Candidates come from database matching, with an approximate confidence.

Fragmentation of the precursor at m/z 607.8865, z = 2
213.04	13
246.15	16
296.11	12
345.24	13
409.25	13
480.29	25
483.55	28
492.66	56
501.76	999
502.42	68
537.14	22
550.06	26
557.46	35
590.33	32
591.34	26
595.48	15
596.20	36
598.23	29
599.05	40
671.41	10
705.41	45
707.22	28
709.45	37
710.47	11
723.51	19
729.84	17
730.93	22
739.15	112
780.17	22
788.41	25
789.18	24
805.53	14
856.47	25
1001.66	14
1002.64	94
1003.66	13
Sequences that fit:
- VLPSIVNEVLK(+4.03) | uncertain
Observed mass: 1213.758 Da
Labelled peaks:
ion	m/z
y(9)	1002.64
y(9)++	501.76
b(7)	723.51
precursor-H2O++	599.05
y(9) M+1	1003.66

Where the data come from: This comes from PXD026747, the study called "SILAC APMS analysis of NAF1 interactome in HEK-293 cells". Material from Homo sapiens was analysed. Sample conditions: strain: Flp-In T-REx 293; material: cells; time: 3 h induction. The digest was prepared with trypsin. Spectrometer: LTQ Orbitrap Elite. Low-resolution MS/MS; allow 0.5 m/z on fragment masses.